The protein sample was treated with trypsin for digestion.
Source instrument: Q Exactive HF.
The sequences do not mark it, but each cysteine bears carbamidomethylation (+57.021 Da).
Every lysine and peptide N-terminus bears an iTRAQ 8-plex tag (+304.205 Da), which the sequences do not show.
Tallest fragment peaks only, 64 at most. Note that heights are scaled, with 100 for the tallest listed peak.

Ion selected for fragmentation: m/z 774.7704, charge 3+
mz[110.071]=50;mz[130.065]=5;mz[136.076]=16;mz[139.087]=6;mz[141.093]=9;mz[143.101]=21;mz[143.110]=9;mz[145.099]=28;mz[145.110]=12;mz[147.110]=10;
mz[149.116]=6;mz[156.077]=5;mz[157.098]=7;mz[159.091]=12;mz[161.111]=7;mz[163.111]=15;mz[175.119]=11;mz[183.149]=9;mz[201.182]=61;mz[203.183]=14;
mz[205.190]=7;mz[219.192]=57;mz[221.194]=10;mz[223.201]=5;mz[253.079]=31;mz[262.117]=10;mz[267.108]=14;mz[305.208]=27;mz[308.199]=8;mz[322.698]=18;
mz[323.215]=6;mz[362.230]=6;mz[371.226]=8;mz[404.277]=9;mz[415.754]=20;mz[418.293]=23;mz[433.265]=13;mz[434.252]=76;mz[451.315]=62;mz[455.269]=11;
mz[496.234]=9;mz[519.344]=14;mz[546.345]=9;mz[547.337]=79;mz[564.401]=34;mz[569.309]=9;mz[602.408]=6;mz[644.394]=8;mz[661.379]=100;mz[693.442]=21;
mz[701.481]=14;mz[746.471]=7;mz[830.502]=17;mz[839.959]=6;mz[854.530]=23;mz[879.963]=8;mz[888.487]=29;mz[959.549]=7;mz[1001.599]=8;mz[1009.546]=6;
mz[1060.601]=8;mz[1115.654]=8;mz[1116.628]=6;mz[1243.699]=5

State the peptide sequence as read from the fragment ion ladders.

Neutral precursor mass: 2321.289 Da, from m/z 774.7704 at charge 3+.

The y series is read from the C-terminus and starts from water plus a proton (19.018):
y1 451.315: +432.297 = K(+304.21)
y2 564.401: +113.086 = L/I
y3 693.442: +129.041 = E
y4 830.502: +137.060 = H
y5 959.549: +129.047 = E
y6 1060.601: +101.052 = T
Whole peptide (MH+) minus the last y ion: 1261.70 = unidentified residues

b series, read from the N-terminus, beginning at a proton (1.007):
b1 434.252: +433.245 = E with the terminal +304.21
b2 547.337: +113.085 = L/I
b3 644.394: +97.057 = P
b5 854.530: +210.136 = a mass that would fit L/I + P
b6 1001.599: +147.069 = F
b7 1115.654: +114.055 = N

From b 1115.654, y 1060.601 and the neutral mass: 147.05 = F

Partial sequence: ELP{210.136}FNFTEHELK. Any L could be I.

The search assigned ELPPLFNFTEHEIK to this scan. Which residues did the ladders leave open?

210.136 Da is PL, whose residues add up to 210.137.
Its calculated mass is 2321.288 Da, and the precursor gives 2321.289.

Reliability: 0.99
Interpreted peaks:
H immonium: 110.071
int. FN: 262.117
int. EH: 267.108
int. LPP: 308.199
y4++: 415.754
b1: 434.252
y1: 451.315
int. PPLF: 455.269
a2: 519.344
b2: 547.337
y2: 564.401
int. PPLFN: 569.309
b3: 644.394
y3: 693.442
y4: 830.502
y11++: 839.959
b5: 854.530
b12++: 879.963
y12++: 888.487
y5: 959.549
b6: 1001.599
y6: 1060.601
b7: 1115.654